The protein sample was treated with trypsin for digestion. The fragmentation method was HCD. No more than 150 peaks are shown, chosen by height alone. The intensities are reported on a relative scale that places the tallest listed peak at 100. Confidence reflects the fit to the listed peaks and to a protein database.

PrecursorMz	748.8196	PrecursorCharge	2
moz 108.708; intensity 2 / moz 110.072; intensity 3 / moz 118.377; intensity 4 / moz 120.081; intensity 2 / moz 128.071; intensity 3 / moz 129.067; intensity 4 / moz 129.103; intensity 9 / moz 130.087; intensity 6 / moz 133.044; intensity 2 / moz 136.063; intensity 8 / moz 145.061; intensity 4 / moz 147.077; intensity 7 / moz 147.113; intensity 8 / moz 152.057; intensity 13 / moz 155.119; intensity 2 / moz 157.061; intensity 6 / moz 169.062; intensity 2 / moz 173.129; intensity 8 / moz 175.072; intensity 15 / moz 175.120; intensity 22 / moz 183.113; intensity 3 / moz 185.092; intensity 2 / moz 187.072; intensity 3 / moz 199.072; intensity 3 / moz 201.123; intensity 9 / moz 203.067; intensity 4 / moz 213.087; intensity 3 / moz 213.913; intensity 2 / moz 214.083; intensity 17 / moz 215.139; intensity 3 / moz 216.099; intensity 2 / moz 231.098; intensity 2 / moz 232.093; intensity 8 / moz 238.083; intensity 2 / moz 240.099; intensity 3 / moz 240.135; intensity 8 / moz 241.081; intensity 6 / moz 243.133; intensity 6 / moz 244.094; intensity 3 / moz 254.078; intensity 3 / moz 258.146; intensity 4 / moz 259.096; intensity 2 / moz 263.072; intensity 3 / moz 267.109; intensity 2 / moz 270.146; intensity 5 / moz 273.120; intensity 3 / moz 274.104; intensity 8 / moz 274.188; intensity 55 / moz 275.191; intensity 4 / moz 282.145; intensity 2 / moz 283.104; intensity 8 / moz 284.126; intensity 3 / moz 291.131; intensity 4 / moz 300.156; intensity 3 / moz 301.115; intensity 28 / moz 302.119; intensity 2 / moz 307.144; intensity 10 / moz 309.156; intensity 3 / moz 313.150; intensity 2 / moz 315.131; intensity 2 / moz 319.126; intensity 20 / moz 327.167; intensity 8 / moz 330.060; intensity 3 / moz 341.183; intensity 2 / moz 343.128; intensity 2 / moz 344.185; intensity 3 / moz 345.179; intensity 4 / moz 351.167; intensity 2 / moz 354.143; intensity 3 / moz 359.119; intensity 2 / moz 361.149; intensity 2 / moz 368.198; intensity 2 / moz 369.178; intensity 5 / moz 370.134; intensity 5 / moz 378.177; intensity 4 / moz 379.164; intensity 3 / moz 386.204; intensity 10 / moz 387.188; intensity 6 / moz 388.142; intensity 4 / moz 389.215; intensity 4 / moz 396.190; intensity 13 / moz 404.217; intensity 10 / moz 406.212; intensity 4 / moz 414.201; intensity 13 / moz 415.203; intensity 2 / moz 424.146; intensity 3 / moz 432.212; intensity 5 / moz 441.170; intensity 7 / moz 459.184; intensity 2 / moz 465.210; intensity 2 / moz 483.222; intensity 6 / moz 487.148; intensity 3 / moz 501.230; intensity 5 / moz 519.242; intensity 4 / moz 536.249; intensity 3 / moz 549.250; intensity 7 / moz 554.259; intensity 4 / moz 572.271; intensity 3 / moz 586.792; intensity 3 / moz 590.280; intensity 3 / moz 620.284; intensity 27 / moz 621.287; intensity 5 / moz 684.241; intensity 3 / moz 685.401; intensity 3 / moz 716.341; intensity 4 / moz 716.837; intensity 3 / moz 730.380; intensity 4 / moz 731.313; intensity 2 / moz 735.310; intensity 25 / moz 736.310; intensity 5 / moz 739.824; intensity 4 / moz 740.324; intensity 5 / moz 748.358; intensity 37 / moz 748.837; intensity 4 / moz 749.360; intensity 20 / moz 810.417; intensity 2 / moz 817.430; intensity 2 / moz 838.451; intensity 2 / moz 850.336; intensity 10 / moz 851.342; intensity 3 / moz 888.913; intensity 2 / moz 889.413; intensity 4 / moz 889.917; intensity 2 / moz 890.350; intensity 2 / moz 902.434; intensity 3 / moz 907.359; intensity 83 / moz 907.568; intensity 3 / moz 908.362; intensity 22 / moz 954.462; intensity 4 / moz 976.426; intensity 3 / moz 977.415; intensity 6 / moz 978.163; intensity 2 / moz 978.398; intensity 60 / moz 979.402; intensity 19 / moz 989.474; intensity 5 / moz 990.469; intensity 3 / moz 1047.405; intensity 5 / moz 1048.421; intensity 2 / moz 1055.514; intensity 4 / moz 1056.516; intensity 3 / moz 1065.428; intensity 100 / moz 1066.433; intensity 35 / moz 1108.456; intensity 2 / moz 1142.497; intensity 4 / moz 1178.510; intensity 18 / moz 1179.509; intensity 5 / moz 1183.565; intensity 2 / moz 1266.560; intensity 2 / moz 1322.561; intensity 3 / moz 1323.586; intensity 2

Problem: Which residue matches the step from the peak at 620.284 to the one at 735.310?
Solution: Measured gap 115.026 versus residue mass 115.027: a match to aspartate (D).

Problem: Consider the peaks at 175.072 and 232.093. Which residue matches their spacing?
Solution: The gap equals 57.021 and corresponds to glycine (G), which has a residue mass of 57.021.

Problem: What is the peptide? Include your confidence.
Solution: SSGSLSAGDDAC[Carbamidomethyl]DVR
ID confidence: 99%
Could also be: none found

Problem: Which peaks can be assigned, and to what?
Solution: 175.120 y1 +R; 274.188 y2 +V; 389.215 y3 +D; 549.250 y4 +C[Carbamidomethyl]; 620.284 y5 +A; 735.310 y6 +D; 850.336 y7 +D; 907.359 y8 +G; 978.398 y9 +A; 1065.428 y10 +S; 1178.510 y11 +L; 1322.561 y13 +GS; 175.072 b2 +SS; 232.093 b3 +G; 319.126 b4 +S; 432.212 b5 +L; 519.242 b6 +S; 590.280 b7 +A; 157.061 b2-H2O; 214.083 b3-H2O; 301.115 b4-H2O; 414.201 b5-H2O; 501.230 b6-H2O; 572.271 b7-H2O; 147.077 a2; 291.131 a4; 404.217 a5; 129.067 AG internal; 145.061 SG internal; 173.129 SL-CO internal; 183.113 SL-H2O internal; 187.072 DA internal; 201.123 SL internal; 216.099 SAG internal; 240.135 GSL-H2O internal; 244.094 AGD internal; 258.146 GSL internal; 345.179 SGSL internal; 359.119 AGDD internal; 133.044 immonium C(cam); 275.191 y2 13C; 302.119 b4-H2O 13C; 415.203 b5-H2O 13C; 621.287 y5 13C; 736.310 y6 13C; 851.342 y7 13C; 908.362 y8 13C; 979.402 y9 13C; 1066.433 y10 13C; 1179.509 y11 13C

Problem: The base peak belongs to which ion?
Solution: The peak at m/z 1065.428 comes from y10, that is, the last 10 residues (SAGDDACDVR), charge 1+.

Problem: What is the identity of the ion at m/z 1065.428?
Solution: m/z 1065.428 is identified as y10, representing the last 10 residues (SAGDDACDVR), charge 1+.